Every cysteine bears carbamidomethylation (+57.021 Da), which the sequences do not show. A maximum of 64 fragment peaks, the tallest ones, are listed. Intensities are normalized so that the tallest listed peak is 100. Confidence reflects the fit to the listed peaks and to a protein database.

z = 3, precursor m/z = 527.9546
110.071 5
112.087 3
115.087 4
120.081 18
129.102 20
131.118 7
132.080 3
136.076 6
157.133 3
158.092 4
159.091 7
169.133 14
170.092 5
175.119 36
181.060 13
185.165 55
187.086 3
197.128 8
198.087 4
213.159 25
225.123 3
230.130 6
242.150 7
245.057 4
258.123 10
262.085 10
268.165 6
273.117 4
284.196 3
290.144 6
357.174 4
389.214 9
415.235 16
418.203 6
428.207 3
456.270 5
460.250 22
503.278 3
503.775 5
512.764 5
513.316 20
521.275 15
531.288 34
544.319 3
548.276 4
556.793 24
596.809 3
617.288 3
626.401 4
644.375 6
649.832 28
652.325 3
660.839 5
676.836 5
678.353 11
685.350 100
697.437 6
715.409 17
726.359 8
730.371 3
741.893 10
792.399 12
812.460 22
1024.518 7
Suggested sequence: VIAWAPDREAAINR, 99%
Error: -0.2 ppm
Ions assigned: y12^2 = 685.350 | a2 = 185.165 | y1 = 175.119 | y11^2 = 649.832 | b2 = 213.159 | y10^2 = 556.793 | y7^2 = 415.235 | y9^2 = 521.275 | int AW = 258.123 | y13^2 = 741.893 | y9-17 = 1024.518 | Imm-W = 159.091 | int AW-28 = 230.130 | y9-17^2 = 512.764 | y12-17^2 = 676.836 | y1-17 = 158.092 | y10-17^2 = 548.276 | Imm-R-17 = 112.087 | y5 = 544.319 | b3 = 284.196
Probably co-isolated: GDKILNM[Oxidation]NFAAVDR (3+), giving y2 = 290.144 | y3 = 389.214 | y4 = 460.250 | y5 = 531.288 | y6 = 678.353 | y7 = 792.399

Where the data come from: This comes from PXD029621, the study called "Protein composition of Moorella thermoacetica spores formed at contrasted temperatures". Origin (species): Moorella thermoacetica ATCC 39073. The study asks how sporulation temperature affects the structure and protein composition of Moorella thermoacetica spores. Spores were produced at the optimal (55 °C) or low-limit (45 °C) temperature, and total spore protein extracts were compared by label-free shotgun proteomics on three biological replicates per temperature. The sample: strain: ATCC 39073; material: spores; treatment: sporulation at 55 °C; medium: meat liver agar; extract: total spore protein extract. Protease for the digest: trypsin. The fragmentation method was HCD, and the measurements were made on Exactive Plus.